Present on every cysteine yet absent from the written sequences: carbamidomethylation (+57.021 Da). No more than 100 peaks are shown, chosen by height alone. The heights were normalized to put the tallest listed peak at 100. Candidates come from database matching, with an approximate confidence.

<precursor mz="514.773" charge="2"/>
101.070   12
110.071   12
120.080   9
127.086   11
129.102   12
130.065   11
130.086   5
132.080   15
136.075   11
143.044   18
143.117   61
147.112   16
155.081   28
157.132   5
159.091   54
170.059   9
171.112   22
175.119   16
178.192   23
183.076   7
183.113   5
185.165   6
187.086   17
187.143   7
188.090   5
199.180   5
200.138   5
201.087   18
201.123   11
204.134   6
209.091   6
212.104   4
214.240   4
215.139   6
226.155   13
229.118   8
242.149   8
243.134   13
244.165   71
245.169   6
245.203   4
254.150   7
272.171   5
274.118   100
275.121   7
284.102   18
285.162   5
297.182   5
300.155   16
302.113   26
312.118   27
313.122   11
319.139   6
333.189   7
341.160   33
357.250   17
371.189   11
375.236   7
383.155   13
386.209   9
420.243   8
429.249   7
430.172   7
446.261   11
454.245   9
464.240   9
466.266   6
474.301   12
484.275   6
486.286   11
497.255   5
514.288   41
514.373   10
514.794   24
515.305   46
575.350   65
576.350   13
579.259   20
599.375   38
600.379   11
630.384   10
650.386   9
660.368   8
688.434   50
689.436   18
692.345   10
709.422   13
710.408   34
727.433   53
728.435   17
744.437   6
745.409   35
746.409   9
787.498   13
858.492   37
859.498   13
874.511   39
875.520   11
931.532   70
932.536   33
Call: DWQLELPK (very strong)
Molecular formula: C48H73N11O14
Calculated monoisotopic mass: 1027.5338 Da
Explained intensity: 32%
Backbone bonds with an ion: 6 of 7
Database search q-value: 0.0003
Species: Homo sapiens
Order not shown by the fragments: D1-W2
Interpreted peaks: 274.118 -> a2; 244.165 -> y2; 159.091 -> imm(W); 727.433 -> y6; 599.375 -> y5; 710.408 -> y6-17; 302.113 -> b2; 284.102 -> b2-18; 357.250 -> y3; 728.435 -> y6 isotope; 147.112 -> y1; 226.155 -> y2-18; 709.422 -> y6-18; 129.102 -> y1-18; 101.070 -> imm(Q); 600.379 -> y5 isotope; 486.286 -> y4; 371.189 -> int(QLE); 430.172 -> b3; 275.121 -> a2 isotope; 245.169 -> y2 isotope; 484.275 -> int(QLEL); 130.086 -> y1-17

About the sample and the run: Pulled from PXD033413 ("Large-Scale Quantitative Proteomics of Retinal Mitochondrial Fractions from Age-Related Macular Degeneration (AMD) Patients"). Species sampled: Homo sapiens. Sample details: material: retinal pigment epithelium, organelle-enriched fraction; clinical group: early AMD (Minnesota Grading System stage 2). Peptides were produced with trypsin as the protease. Acquisition was done on Orbitrap Fusion Lumos.